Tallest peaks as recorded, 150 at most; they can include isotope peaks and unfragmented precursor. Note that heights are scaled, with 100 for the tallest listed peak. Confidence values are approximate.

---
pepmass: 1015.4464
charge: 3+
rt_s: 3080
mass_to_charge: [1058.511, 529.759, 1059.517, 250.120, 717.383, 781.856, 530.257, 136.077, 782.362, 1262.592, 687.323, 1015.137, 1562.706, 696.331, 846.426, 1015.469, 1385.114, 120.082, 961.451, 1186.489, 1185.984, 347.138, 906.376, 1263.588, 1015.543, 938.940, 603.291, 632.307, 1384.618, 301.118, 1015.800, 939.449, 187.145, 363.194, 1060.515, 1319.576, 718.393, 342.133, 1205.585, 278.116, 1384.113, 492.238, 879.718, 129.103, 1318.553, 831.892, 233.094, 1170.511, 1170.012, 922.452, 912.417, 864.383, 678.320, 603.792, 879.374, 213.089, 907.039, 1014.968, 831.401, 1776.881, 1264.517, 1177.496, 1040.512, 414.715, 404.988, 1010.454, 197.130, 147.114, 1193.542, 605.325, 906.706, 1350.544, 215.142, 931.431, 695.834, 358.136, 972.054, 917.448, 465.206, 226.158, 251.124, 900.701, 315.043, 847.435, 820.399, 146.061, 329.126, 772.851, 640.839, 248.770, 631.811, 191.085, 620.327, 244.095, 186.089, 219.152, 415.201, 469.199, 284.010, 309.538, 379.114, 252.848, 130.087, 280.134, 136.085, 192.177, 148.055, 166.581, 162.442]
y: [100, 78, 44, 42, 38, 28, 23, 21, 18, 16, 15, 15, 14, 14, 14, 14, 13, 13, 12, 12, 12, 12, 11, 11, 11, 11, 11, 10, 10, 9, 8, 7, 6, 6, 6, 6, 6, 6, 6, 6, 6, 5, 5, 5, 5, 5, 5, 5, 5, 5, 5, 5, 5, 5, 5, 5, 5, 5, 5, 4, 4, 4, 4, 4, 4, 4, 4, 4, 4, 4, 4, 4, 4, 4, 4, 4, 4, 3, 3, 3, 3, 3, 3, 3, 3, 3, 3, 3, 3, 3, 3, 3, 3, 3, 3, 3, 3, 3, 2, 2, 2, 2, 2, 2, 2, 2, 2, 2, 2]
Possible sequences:
* (+42.01)-YC(+57.02)LTLWC(+57.02)ENTVGDQGFPDEPKESEK [probable, 90%]
Chemical formula: C132H194N32O47S2; Calculated monoisotopic mass: 3043.3216 Da; Explained intensity: 62%; Protein match: Neutrophil cytosol factor 2 (NCF2, P19878); Species: Homo sapiens; Observed mass: 3043.317 Da; Order not fixed by the main ion series: Y1-E8, N9-T10, G12-D13, S23-E24
Peak annotations:
immonium F 120.082
y1-H2O 129.103
y1-NH3 130.087
immonium Y 136.077
y1 147.114
int(QG) 186.089
int(LT-CO) 187.145
int(LT-H2O) 197.130
int(PD) 213.089
int(LT) 215.142
int(PK) 226.158
int(EN) 244.095
int(GDQ) 301.118
int(PDE) 342.133
int(GDQG) 358.136
y3 363.194
y7-H2O++ 414.715
y7-NH3++ 415.201
y4 492.238
y9++ 529.759
y9++ 13C 530.257
y10++ 603.291
y10++ 13C 603.792
y5 620.327
y11++ 631.811
y12-NH3++ 687.323
y12++ 695.834
y6 717.383
y6 13C 718.393
y14-H2O++ 772.851
y14++ 781.856
y14++ 13C 782.362
y15++ 831.401
y7 846.426
y7 13C 847.435
y17++ 938.940
y17++ 13C 939.449
y8 961.451
y9-H2O 1040.512
y9 1058.511
y9 13C 1059.517
y9 13C2 1060.515
y10 1205.585
y11 1262.592
y11 13C 1263.588
b9-H2O 1264.517
y14 1562.706

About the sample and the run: Sample from Homo sapiens. Fragmentation type: HCD.